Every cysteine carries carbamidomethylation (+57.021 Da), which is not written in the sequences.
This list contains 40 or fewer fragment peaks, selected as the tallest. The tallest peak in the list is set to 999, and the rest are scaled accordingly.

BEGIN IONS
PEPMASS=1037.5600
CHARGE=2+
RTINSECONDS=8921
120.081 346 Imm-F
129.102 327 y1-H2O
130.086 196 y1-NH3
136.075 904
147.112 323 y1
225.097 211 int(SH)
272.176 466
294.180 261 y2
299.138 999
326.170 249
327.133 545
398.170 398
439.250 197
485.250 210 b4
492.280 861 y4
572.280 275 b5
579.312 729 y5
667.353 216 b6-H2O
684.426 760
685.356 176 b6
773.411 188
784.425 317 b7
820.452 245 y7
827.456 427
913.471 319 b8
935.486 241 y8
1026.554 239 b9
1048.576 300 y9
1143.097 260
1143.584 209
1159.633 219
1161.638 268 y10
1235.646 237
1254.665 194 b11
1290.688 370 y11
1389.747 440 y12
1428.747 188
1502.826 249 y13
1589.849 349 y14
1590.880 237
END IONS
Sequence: FLSHSLVELLN(deam)QISPTFK, probability 99%
Modified residues: deamidation on N11
Elemental formula: C97H152N22O28
Calculated mass: 2073.1146 Da
Precursor error: -4.4 ppm
Cleavages seen: 12 of 17
Protein: Clustered mitochondria protein homolog (CLUH, O75153)
Taxon: Homo sapiens
Observed mass: 2073.105 Da
Order taken from the database: F1-H4, Q12-I13, P15-T16

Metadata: Species sampled: Homo sapiens. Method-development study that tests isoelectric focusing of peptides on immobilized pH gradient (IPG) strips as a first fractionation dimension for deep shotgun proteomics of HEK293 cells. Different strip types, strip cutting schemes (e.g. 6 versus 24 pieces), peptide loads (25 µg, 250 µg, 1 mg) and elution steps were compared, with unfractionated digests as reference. Proteolysis: trypsin. Fragment ions were generated by HCD.